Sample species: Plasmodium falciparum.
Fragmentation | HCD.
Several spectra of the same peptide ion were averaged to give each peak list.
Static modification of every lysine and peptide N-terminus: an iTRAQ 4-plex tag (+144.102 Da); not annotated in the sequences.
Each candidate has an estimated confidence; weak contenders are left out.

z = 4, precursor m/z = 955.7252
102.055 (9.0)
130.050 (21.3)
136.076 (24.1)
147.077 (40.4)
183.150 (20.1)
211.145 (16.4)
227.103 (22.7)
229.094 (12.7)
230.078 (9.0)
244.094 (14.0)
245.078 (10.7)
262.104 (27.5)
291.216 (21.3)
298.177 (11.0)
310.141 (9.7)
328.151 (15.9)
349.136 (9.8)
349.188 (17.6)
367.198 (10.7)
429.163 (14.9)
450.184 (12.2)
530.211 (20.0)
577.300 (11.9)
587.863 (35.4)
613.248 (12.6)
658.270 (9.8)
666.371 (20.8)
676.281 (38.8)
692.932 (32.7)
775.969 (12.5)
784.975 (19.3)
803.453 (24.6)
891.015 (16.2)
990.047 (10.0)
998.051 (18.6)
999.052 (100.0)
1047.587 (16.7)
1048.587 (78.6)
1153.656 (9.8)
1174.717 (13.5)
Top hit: KSPSDVKPLPSPDTDVPLSS[Phospho]VEIENPETSDQ (toss-up); alternatively KSPSDVKPLPSPDTDVPLS[Phospho]SVEIENPETSDQ (toss-up)
The fragments leave the site open.
Interpreted peaks (best match): [(999.052, "b15++"), (1048.587, "b16++"), (147.077, "y1"), (676.281, "y6"), (587.863, "b7++"), (692.932, "b9++"), (262.104, "y2"), (803.453, "b5"), (227.103, "int. PE"), (130.050, "y1-NH3"), (666.371, "b15+++"), (183.150, "int. PL-CO"), (530.211, "int. PETSD"), (784.975, "b11++"), (211.145, "int. PL"), (891.015, "b13++"), (328.151, "int. PET"), (429.163, "int. PDTD"), (244.094, "y2-H2O"), (1174.717, "b7"), (613.248, "int. PSPDTD"), (775.969, "b11-H2O++"), (450.184, "y4"), (298.177, "int. LPS"), (245.078, "y2-NH3"), (990.047, "b15-H2O++"), (349.136, "y3"), (1153.656, "b18++"), (658.270, "y6-H2O"), (310.141, "int. PET-H2O"), (102.055, "E immonium")]